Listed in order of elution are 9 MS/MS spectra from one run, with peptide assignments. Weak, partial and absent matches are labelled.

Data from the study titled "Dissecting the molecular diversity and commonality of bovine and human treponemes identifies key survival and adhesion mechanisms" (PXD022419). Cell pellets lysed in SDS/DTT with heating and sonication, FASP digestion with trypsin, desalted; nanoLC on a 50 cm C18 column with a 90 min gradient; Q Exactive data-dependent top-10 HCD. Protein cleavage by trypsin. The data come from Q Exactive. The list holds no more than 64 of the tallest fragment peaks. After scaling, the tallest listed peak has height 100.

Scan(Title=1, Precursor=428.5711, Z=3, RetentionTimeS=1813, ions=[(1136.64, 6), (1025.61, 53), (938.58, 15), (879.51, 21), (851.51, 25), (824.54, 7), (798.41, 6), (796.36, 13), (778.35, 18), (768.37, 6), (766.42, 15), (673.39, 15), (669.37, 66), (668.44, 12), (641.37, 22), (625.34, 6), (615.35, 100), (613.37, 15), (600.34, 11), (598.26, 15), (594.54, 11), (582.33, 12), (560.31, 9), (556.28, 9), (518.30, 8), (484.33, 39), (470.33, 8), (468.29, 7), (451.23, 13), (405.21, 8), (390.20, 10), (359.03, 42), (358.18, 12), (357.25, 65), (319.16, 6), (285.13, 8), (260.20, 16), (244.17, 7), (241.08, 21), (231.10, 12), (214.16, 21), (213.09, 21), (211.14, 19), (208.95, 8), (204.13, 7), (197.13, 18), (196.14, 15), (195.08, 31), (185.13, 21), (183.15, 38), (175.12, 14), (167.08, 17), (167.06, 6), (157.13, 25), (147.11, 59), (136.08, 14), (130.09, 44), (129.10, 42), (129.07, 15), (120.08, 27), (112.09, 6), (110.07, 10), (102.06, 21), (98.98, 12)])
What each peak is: 147.11 y1 +K | 260.20 y2 +I | 357.25 y3 +P | 470.33 y4 +L | 668.44 y6 +PT | 824.54 y7 +R | 938.58 y8 +N | 1025.61 y9 +S | 129.10 y1-18 | 130.09 y1-17 | 1136.64 y10-18 | 241.08 b2-18 | 598.26 b5-18 | 796.36 b7-18 | 102.06 a1 | 231.10 a2 | 358.18 internal SNR | 468.29 internal RPTL | 112.09 imm(R-17)
Putative IDs:
1. EESNRPTLPIK, 99%
Chemical formula: C55H94N16O19 | Monoisotopic mass: 1282.6881 Da | Matched intensity: 34% | Neutral mass: 1282.691 Da

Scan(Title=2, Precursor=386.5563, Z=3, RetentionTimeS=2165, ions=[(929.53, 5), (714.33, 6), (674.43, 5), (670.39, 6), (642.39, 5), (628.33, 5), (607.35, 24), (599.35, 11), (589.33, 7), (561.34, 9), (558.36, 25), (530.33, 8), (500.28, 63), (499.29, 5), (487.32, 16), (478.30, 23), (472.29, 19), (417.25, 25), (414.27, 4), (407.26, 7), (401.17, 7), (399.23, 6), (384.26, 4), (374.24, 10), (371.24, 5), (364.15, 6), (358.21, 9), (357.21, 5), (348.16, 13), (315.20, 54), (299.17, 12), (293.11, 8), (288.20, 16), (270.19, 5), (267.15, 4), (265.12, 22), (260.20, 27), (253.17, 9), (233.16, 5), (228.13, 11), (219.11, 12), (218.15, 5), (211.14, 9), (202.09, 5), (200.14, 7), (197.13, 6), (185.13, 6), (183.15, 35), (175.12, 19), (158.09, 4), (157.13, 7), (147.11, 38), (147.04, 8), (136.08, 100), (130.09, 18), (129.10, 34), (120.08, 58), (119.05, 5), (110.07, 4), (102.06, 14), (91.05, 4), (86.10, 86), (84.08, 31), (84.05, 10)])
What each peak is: 175.12 y1 +R | 288.20 y2 +L | 417.25 y3 +E | 530.33 y4 +L | 384.26 b4 | 499.29 b5 +D | 628.33 b6 +E | 158.09 y1-17 | 399.23 y3-18 | 84.05 imm(E-18) | 84.08 imm(K-17) | 86.10 imm(L/I) | 102.06 imm(E)
Putative IDs:
1. KIAADELELR, 99%
Chemical formula: C50H88N14O17 | Monoisotopic mass: 1156.6452 Da | Matched intensity: 22% | Neutral mass: 1156.647 Da
Probably co-isolated: LRTEVALNIK, charge 3, m/z 386.24; its peaks: 147.11 y1 | 260.20 y2 | 270.19 b2 | 371.24 b3 | 374.24 y3 | 487.32 y4 | 500.28 b4 | 558.36 y5 | 599.35 b5 | 670.39 b6

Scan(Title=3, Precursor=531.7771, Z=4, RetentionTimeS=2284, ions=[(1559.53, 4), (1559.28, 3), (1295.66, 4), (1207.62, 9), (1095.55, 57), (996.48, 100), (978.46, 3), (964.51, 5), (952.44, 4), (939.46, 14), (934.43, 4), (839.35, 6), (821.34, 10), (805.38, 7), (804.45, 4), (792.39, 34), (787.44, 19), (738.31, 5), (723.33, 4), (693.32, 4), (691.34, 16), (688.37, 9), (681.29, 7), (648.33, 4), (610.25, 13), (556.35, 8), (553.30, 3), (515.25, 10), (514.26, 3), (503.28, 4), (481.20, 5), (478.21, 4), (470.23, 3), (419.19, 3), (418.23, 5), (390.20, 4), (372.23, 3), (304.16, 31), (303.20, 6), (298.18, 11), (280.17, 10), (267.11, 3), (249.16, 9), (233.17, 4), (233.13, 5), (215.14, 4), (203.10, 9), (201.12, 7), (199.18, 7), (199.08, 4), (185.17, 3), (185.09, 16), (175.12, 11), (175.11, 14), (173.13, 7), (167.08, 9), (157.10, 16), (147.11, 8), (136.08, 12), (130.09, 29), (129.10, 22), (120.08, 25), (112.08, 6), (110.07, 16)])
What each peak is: 147.11 y1 +K | 390.20 y3 +NE | 503.28 y4 +L | 964.51 b8 | 129.10 y1-18 | 130.09 y1-17 | 110.07 imm(H)
Putative IDs:
1. KLIDEVHEAGTPTETLNEK, 90%
Chemical formula: C91H150N24O34 | Monoisotopic mass: 2123.0746 Da | Matched intensity: 12% | Neutral mass: 2123.079 Da

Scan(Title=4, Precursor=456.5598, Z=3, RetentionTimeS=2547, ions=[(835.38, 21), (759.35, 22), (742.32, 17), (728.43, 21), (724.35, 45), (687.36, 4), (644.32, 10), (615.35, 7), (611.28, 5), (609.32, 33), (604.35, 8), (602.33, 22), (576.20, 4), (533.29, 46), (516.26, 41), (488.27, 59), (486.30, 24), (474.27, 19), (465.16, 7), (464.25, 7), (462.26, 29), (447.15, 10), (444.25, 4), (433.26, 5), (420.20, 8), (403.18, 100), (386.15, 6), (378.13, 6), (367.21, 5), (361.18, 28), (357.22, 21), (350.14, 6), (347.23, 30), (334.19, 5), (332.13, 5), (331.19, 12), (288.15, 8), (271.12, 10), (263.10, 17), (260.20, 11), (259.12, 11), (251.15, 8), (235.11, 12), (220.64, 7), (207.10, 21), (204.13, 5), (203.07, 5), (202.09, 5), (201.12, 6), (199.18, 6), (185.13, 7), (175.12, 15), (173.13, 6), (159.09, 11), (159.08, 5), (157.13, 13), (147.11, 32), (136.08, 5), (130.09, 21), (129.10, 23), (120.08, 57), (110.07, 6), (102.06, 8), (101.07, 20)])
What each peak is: 147.11 y1 +K | 260.20 y2 +L | 347.23 y3 +S | 462.26 y4 +D | 609.32 y5 +F | 724.35 y6 +D | 288.15 b2 +MR | 403.18 b3 +D | 202.09 b3^2 | 516.26 b4 +I | 644.32 b5 +Q | 759.35 b6 +D | 611.28 b10^2 | 129.10 y1-18 | 130.09 y1-17 | 444.25 y4-18 | 835.38 y7-17 | 271.12 b2-17 | 386.15 b3-17 | 742.32 b6-17 | 488.27 a4 | 173.13 internal SL-28 | 201.12 internal SL | 203.07 internal DS | 235.11 internal DF-28 | 263.10 internal DF | 332.13 internal FDS-18 | 350.14 internal FDS | 378.13 internal DFD | 465.16 internal DFDS | 101.07 imm(Q) | 120.08 imm(F)
Putative IDs:
1. MRDIQDFDSLK, 50%
2. MRDIQDFDSIK, 50%
Mass alone cannot separate the I and L versions.
Neutral mass: 1366.658 Da

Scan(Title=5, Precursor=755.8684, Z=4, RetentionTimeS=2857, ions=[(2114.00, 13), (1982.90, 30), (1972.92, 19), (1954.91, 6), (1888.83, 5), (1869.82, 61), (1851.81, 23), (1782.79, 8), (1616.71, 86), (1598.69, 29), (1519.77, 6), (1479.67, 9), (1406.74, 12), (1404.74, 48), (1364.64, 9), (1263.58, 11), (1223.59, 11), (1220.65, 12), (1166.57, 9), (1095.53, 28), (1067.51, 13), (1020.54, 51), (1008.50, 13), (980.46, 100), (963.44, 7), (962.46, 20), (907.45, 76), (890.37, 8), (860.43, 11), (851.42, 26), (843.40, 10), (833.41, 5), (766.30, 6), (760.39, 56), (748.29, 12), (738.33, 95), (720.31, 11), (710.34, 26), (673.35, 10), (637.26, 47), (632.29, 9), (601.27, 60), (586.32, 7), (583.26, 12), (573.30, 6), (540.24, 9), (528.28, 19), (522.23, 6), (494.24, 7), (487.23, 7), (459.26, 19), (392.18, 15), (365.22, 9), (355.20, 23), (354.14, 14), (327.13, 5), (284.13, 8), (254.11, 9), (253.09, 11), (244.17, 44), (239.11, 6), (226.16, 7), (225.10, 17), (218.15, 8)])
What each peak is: 244.17 y2 +PK | 586.32 y5 +NVE | 673.35 y6 +S | 760.39 y7 +S | 907.45 y8 +F | 1020.54 y9 +L | 1220.65 y11 +SI | 1404.74 y13 +PS | 1519.77 y14 +D | 225.10 b2 +HS | 487.23 b4 +YV | 601.27 b5 +N | 738.33 b6 +H | 851.42 b7 +L | 980.46 b8 +E | 1263.58 b11 +PAD | 632.29 b11^2 | 1364.64 b12 +T | 1616.71 b14 +HD | 2114.00 b19 | 226.16 y2-18 | 355.20 y3-18 | 583.26 b5-18 | 833.41 b7-18 | 962.46 b8-18 | 963.44 b8-17 | 1598.69 b14-18 | 1782.79 b16-18 | 1869.82 b17-18 | 1982.90 b18-18 | 710.34 a6 | 239.11 internal TH | 253.09 internal HD | 284.13 internal PAD | 354.14 internal DTH | 494.24 internal NHLE | 522.23 internal PADTH | 637.26 internal PADTHD
Putative IDs:
1. HSYVNHLEPADTHDPSSILFSSNVEPK, 99%
Chemical formula: C133H198N36O45 | Monoisotopic mass: 3019.4312 Da | Matched intensity: 78% | Neutral mass: 3019.444 Da

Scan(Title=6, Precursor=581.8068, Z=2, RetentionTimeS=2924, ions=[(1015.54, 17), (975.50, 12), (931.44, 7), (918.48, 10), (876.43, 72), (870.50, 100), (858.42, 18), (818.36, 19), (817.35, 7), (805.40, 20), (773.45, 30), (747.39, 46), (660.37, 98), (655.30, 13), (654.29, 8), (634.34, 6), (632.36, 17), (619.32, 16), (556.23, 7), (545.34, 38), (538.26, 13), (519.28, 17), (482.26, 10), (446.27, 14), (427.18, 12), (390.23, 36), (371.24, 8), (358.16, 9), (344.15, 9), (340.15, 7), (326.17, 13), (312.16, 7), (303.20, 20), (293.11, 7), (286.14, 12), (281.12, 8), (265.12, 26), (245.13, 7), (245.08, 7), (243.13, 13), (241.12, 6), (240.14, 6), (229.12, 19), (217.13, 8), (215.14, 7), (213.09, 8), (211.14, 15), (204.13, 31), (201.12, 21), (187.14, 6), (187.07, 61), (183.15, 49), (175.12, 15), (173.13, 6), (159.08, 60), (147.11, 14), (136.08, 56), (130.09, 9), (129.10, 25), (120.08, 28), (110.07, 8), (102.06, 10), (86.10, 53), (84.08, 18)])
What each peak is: 147.11 y1 +K | 482.26 y4 +STF | 619.32 y5 +H | 805.40 y6 +W | 918.48 y7 +L | 1015.54 y8 +P | 245.13 b2 +FP | 129.10 y1-18 | 130.09 y1-17 | 217.13 a2 | 84.08 imm(K-17) | 86.10 imm(L/I) | 110.07 imm(H) | 120.08 imm(F)
Putative IDs:
1. FPLWHSTFK, 90%
Chemical formula: C59H79N13O12 | Monoisotopic mass: 1161.5971 Da | Matched intensity: 18% | Neutral mass: 1161.599 Da
Probably co-isolated: DAVEDLESVGK, charge 2, m/z 581.29; its peaks: 187.07 b2 | 204.13 y2 | 286.14 b3 | 303.20 y3 | 390.23 y4 | 519.28 y5 | 632.36 y6 | 747.39 y7 | 876.43 y8 | 975.50 y9

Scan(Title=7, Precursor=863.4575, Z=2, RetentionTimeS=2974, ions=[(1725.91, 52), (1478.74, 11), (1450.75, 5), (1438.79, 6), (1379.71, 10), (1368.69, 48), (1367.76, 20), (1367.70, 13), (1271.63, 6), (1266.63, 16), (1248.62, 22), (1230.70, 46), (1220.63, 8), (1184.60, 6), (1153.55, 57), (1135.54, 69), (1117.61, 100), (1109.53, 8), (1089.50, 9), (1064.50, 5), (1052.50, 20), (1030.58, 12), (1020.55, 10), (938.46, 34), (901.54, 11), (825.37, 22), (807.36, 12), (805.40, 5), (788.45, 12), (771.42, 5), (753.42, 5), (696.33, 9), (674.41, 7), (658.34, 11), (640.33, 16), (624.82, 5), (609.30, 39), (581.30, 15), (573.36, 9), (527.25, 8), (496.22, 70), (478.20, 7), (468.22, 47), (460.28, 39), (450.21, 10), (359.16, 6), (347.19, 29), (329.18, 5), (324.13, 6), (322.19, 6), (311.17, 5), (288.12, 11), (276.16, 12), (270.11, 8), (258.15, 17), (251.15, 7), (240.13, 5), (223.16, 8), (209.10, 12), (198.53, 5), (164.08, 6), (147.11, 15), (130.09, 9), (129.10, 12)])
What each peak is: 147.11 y1 +K | 276.16 y2 +E | 347.19 y3 +A | 460.28 y4 +L | 573.36 y5 +I | 674.41 y6 +T | 788.45 y7 +N | 901.54 y8 +I | 1030.58 y9 +E | 1117.61 y10 +S | 1230.70 y11 +I | 1367.76 y12 +H | 1438.79 y13 +A | 288.12 b3 +ATD | 359.16 b4 +A | 496.22 b5 +H | 609.30 b6 +I | 696.33 b7 +S | 825.37 b8 +E | 938.46 b9 +I | 1052.50 b10 +N | 1153.55 b11 +T | 1266.63 b12 +I | 1379.71 b13 +L | 1450.75 b14 +A | 129.10 y1-18 | 130.09 y1-17 | 258.15 y2-18 | 329.18 y3-18 | 771.42 y7-17 | 270.11 b3-18 | 478.20 b5-18 | 807.36 b8-18 | 1135.54 b11-18 | 1248.62 b12-18 | 624.82 b12-18^2 | 468.22 a5 | 581.30 a6 | 1725.91 p | 209.10 internal AH | 223.16 internal HI-28 | 251.15 internal HI | 322.19 internal AHI | 324.13 internal DAH
Putative IDs:
1. ATDAHISEINTILAEK, 99%
Chemical formula: C74H124N20O27 | Monoisotopic mass: 1724.8945 Da | Matched intensity: 83% | Neutral mass: 1724.900 Da

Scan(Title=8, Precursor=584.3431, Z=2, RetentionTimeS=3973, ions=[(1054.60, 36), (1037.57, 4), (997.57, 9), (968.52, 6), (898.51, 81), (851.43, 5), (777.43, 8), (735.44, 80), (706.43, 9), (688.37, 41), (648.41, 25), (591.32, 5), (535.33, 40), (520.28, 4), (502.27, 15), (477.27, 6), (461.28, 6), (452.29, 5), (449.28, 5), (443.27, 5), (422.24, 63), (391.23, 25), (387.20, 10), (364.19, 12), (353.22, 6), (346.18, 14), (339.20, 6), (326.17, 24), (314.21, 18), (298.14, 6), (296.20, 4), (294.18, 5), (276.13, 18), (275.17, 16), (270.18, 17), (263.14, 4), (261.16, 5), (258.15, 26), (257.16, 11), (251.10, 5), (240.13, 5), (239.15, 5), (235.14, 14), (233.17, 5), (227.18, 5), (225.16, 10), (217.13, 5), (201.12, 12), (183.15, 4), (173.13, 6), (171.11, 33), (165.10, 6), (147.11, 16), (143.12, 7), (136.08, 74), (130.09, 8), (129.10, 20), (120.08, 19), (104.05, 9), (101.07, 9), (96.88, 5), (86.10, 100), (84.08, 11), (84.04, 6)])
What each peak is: 147.11 y1 +K | 275.17 y2 +Q | 422.24 y3 +F | 535.33 y4 +L | 648.41 y5 +L | 735.44 y6 +S | 898.51 y7 +Y | 997.57 y8 +V | 1054.60 y9 +G | 171.11 b2 +LG | 270.18 b3 +V | 520.28 b5 +YS | 129.10 y1-18 | 130.09 y1-17 | 257.16 y2-18 | 258.15 y2-17 | 1037.57 y9-17 | 502.27 b5-18 | 143.12 a2 | 173.13 internal SL-28 | 201.12 internal SL | 227.18 internal LL | 233.17 internal LF-28 | 235.14 internal VY-28 | 251.10 internal YS | 261.16 internal LF | 263.14 internal VY | 276.13 internal FQ | 296.20 internal SLL-18 | 314.21 internal SLL | 346.18 internal YSL-18 | 364.19 internal YSL | 461.28 internal SLLF | 477.27 internal YSLL | 84.04 imm(Q-17) | 84.08 imm(K-17) | 86.10 imm(L/I) | 101.07 imm(Q) | 120.08 imm(F) | 136.08 imm(Y)
Putative IDs:
1. LGVYSLLFQK, 99%
Chemical formula: C57H90N12O14 | Monoisotopic mass: 1166.6699 Da | Matched intensity: 80% | Neutral mass: 1166.672 Da
Probably co-isolated: MNPLDLSQYPAEPFK, charge 3, m/z 583.96; its peaks: 294.18 y2 | 391.23 y3 | 591.32 y5 | 688.37 y6 | 851.43 y7

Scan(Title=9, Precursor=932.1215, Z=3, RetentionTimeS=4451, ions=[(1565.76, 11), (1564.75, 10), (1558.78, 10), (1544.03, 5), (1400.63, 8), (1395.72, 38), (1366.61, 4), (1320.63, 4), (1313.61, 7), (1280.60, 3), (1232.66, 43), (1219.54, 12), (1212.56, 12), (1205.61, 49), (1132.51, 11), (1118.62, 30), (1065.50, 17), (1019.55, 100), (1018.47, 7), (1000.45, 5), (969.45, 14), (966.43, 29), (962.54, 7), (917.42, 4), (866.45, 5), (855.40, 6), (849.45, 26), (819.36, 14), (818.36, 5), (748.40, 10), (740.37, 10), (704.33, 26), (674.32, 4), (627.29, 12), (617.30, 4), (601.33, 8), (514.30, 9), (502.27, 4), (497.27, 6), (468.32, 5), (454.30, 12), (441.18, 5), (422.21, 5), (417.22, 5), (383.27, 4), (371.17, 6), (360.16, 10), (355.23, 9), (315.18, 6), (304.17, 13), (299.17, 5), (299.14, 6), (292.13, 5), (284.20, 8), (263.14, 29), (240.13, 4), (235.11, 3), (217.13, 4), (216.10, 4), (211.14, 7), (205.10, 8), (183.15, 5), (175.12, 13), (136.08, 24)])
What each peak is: 175.12 y1 +R | 417.22 y4 +QGG | 617.30 y6 +AE | 704.33 y7 +S | 819.36 y8 +D | 966.43 y9 +F | 1065.50 y10 +V | 1212.56 y11 +F | 1313.61 y12 +T | 1400.63 y13 +S | 216.10 b2 +NT | 674.32 b7-17 | 292.13 internal YGA | 502.27 internal PIYQ | 136.08 imm(Y)
Putative IDs:
1. NTYGALATPIYQTSTFVFDSAEQGGR, 90%
Chemical formula: C124H184N32O42 | Monoisotopic mass: 2793.3246 Da | Matched intensity: 22% | Neutral mass: 2793.343 Da
Probably co-isolated: FGVYYNVGLTFSPLER, charge 2, m/z 931.48; its peaks: 205.10 b2 | 304.17 b3 | 514.30 y4 | 601.33 y5 | 748.40 y6 | 849.45 y7 | 962.54 y8 | 1019.55 y9 | 1118.62 y10 | 1232.66 y11 | 1395.72 y12 | 1558.78 y13